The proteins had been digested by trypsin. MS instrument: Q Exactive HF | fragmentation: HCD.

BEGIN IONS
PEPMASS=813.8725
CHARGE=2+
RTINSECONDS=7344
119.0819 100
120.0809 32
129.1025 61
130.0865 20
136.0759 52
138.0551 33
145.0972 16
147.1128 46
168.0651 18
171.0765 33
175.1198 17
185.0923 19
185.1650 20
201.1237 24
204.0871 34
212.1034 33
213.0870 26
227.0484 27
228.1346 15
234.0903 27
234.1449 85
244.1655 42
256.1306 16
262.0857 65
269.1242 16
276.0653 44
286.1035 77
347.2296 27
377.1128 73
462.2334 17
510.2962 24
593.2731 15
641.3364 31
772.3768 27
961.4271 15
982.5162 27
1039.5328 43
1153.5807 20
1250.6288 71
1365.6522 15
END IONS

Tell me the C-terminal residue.
Lysine, written K.

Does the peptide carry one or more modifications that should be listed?
Yes, the peptide bears carbamidomethylation on C2.

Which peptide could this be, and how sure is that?
TC(+57.02)DPNGPLMMYISK, probability 0.99

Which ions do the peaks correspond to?
y1-H2O at 129.1025 | y1-NH3 at 130.0865 | immonium Y at 136.0759 | y1 at 147.1128 | internal DP-CO at 185.0923 | internal IS at 201.1237 | internal PN at 212.1034 | internal DP at 213.0870 | a2 at 234.0903 | y2 at 234.1449 | b2 at 262.0857 | internal PNG at 269.1242 | internal C(+57.02)D at 276.0653 | y3 at 347.2296 | b3 at 377.1128 | y4 at 510.2962 | y5 at 641.3364 | y6 at 772.3768 | y8 at 982.5162 | y9 at 1039.5328 | y10 at 1153.5807 | y11 at 1250.6288 | y12 at 1365.6522

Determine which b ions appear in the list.
b2 and b3.